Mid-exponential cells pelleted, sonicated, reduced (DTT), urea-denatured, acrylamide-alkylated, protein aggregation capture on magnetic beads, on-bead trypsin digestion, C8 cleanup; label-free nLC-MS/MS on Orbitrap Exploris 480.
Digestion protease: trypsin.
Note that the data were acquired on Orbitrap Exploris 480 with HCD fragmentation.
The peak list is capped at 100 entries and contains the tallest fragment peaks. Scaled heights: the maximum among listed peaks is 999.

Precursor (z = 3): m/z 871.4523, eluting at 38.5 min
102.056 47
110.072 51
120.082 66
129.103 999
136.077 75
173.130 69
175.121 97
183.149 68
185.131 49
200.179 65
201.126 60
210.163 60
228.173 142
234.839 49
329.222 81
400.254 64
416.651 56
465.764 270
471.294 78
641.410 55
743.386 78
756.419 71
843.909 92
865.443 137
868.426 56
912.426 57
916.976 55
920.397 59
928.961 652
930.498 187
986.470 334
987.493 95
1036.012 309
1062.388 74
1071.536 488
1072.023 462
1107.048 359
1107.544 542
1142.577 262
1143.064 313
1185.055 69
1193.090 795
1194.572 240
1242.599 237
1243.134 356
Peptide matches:
1. KVTAAAVDGIMAFYEDGLETAQRR (fairly high)
Mods: none
Molecular formula: C113H182N32O37S
Precursor mass error: +11.0 ppm
Intensity explained: 65%
Protein: Peptidyl-tRNA hydrolase (pth, A0A4P6HM29)
Residues: 174-197
Measured neutral mass: 2611.335 Da
Peak annotations:
1193.090 y22(2+)
928.961 y16(2+)
1107.544 y20(2+) 13C
1071.536 y19(2+)
1107.048 y20(2+)
986.470 y17(2+)
1036.012 y18(2+)
465.764 y8(2+)
1142.577 y21(2+)
1242.599 y23(2+)
930.498 y8
228.173 b2
865.443 precursor-18(3+)
175.121 y1
843.909 y14(2+)
329.222 b3
471.294 b5
743.386 y6-17
136.077 immonium Y
756.419 b8
173.130 int VT-28
120.082 immonium F
200.179 a2
400.254 b4
201.126 int VT
210.163 b2-18
641.410 b7
102.056 immonium E